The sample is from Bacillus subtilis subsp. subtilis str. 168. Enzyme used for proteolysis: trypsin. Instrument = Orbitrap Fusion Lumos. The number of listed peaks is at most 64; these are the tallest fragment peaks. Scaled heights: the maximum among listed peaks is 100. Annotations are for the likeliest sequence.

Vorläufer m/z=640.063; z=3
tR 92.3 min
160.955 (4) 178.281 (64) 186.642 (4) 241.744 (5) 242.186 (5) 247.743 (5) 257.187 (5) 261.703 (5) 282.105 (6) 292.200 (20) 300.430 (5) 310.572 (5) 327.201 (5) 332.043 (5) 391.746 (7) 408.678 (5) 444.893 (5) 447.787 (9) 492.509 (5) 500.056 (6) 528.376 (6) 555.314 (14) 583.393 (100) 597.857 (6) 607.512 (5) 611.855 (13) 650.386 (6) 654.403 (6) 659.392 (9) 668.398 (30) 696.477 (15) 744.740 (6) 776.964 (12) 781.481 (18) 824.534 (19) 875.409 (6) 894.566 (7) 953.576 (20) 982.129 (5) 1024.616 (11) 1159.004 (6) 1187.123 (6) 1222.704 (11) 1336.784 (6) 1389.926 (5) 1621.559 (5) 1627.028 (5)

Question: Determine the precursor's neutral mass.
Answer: Take the m/z, subtract 1.00728, multiply what remains by 3, and you get 1917.167 Da.

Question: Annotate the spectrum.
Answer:
  583.393 y5
  292.200 y5++
  696.477 y6
  824.534 y7
  953.576 y8
  1024.616 y9
  555.314 b5
  668.398 b6
  781.481 b7
  894.566 b8
  447.787 b8++
  1222.704 b11
  611.855 b11++
  650.386 b6-H2O
  659.392 b12-H2O++
  327.201 int. KTP

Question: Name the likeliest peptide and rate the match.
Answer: DKTPLLLIAEQIPVLVR (prob. 0.99)

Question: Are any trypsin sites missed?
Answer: Missed cleavages: 1; C-terminal to K2.